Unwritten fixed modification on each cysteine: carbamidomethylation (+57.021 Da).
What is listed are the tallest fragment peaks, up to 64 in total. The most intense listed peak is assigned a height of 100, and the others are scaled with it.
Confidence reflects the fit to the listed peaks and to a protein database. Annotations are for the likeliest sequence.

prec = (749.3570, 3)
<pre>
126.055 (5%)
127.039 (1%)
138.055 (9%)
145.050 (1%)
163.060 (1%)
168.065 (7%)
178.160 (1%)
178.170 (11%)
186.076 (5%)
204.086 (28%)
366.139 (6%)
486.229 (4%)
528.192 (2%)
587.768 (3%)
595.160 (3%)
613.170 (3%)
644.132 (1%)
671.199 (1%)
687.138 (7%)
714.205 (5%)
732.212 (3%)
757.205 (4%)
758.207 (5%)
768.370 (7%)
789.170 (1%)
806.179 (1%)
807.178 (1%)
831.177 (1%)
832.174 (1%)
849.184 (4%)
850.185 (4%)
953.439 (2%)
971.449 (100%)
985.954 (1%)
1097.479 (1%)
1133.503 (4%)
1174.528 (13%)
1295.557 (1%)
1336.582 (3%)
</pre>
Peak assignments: 985.954 b18^2+
Peptide call: RPEAVQNTSVDASEDQKDEK - low

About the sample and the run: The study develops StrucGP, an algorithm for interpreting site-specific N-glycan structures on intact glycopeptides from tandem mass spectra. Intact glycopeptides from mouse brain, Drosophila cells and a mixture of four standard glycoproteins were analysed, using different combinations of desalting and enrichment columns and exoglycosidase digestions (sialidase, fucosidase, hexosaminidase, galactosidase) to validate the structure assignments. Sample conditions: organism: Mus musculus; material: brain; treatment: untreated; extract: C18 desalting, MAX then HILIC glycopeptide enrichment. Enzymatic digestion was performed using trypsin. These are HCD spectra acquired on Orbitrap Fusion Lumos.